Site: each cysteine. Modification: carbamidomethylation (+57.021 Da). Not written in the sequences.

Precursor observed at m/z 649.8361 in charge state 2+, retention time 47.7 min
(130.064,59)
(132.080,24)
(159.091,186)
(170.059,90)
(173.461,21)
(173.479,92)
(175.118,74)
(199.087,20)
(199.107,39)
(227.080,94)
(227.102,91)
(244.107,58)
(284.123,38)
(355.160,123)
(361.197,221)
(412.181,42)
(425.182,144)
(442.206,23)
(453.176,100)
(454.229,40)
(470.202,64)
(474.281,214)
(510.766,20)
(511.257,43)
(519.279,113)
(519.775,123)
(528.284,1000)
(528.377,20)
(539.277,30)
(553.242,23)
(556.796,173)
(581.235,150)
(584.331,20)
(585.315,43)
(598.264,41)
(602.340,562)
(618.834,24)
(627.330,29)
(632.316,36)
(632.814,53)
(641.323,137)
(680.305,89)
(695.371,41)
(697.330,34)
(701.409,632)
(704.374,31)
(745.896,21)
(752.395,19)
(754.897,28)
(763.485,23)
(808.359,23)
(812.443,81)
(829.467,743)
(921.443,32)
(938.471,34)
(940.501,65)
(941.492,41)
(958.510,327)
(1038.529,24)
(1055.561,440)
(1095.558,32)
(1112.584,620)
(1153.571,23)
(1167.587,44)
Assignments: 175.118 is y1, 361.197 is y2, 474.281 is y3, 602.340 is y4, 701.409 is y5, 829.467 is y6, 958.510 is y7, 1055.561 is y8, 528.284 is y8^2, 1112.584 is y9, 556.796 is y9^2, 244.107 is b2, 470.202 is b4, 598.264 is b5, 697.330 is b6, 938.471 is b8, 584.331 is y4-H2O, 585.315 is y4-NH3, 812.443 is y6-NH3, 940.501 is y7-H2O, 1038.529 is y8-NH3, 519.279 is y8-H2O^2, 519.775 is y8-NH3^2, 1095.558 is y9-NH3, 581.235 is b5-NH3, 680.305 is b6-NH3, 808.359 is b7-NH3, 921.443 is b8-NH3, 442.206 is a4, 641.323 is parent-NH3^2, 199.107 is int(PE-CO), 227.102 is int(PE), 284.123 is int(GPE), 355.160 is int(PEQ), 412.181 is int(GPEQ), 454.229 is int(PEQV), 695.371 is int(PEQVQI), 159.091 is imm(W)
Best candidate: WGPEQVQIWR [0.99]
Mods: none; Mass error: +0.7 ppm; Intensity explained: 86%; From protein: Phosphoglycerate mutase (gpm1, B6JZG9); Position in protein: 114-123; Protein's organism: Schizosaccharomyces japonicus; Observed mass: 1297.658 Da

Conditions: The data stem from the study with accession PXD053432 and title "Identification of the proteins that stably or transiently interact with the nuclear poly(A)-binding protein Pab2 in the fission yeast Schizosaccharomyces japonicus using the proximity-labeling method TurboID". Organism of origin: Schizosaccharomyces japonicus. Sample conditions: material: vegetative cells; genotype: parental strain (untagged); treatment: no bait (parental control); extract: streptavidin enrichment of biotinylated proteins. The sample was digested using trypsin. The fragmentation method was HCD, and the measurements were made on Orbitrap Fusion.